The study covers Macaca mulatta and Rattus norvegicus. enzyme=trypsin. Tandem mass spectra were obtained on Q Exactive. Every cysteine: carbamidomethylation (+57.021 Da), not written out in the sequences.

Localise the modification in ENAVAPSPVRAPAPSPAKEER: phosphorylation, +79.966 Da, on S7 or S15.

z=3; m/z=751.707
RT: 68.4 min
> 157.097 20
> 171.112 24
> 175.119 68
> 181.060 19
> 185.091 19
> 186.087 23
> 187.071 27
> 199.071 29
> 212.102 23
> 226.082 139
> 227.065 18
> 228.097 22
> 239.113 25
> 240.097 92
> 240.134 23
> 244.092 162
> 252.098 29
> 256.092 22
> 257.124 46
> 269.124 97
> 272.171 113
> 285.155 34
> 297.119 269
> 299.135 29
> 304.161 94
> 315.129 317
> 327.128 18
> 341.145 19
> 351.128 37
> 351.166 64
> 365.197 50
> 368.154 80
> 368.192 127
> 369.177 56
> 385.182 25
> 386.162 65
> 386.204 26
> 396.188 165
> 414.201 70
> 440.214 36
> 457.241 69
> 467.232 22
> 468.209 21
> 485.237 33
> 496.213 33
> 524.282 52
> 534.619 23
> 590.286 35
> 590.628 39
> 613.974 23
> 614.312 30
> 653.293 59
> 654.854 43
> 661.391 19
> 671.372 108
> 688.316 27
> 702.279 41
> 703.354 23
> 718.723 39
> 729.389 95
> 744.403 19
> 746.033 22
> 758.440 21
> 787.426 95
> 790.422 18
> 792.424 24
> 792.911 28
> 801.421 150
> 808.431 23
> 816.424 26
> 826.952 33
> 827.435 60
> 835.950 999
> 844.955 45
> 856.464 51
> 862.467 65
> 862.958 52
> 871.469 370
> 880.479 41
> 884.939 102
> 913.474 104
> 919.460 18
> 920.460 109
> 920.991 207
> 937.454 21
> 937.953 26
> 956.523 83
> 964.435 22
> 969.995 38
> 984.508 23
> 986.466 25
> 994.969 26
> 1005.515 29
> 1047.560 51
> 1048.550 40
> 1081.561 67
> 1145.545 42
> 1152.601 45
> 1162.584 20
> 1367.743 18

y8++ at 457.241, y8+ at 913.474 and y10+ at 1081.561: consistent with S7, not with S15. Answer: S7 (ENAVAPS(+79.97)PVRAPAPSPAKEER).

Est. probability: 0.99
Peak labels:
* 175.12 = y1+ +R
* 304.16 = y2+ +E
* 729.39 = y6+
* 365.20 = y6++
* 816.42 = y7+ +S
* 913.47 = y8+ +P
* 457.24 = y8++
* 984.51 = y9+ +A
* 1081.56 = y10+ +P
* 1152.60 = y11+ +A
* 654.85 = y12++ +R
* 884.94 = y16++
* 920.46 = y17++ +A
* 970.00 = y18++ +V
* 1005.52 = y19++ +A
* 244.09 = b2+ +EN
* 315.13 = b3+ +A
* 414.20 = b4+ +V
* 485.24 = b5+ +A
* 744.40 = y14-NH3++
* 787.43 = y15-H3PO4++
* 835.95 = y16-H3PO4++
* 871.47 = y17-H3PO4++
* 920.99 = y18-H3PO4++
* 956.52 = y19-H3PO4++
* 226.08 = b2-H2O+
* 227.07 = b2-NH3+
* 297.12 = b3-H2O+
* 396.19 = b4-H2O+
* 467.23 = b5-H2O+
* 468.21 = b5-NH3+
* 386.20 = a4+
* 746.03 = precursor-NH3+++
* 157.10 = int(PS-CO)
* 171.11 = int(AV)
* 185.09 = int(PS)
* 186.09 = int(NA)
* 240.13 = int(APA)
* 285.16 = int(NAV)
* 688.32 = int(PS(+79.97)PVRA)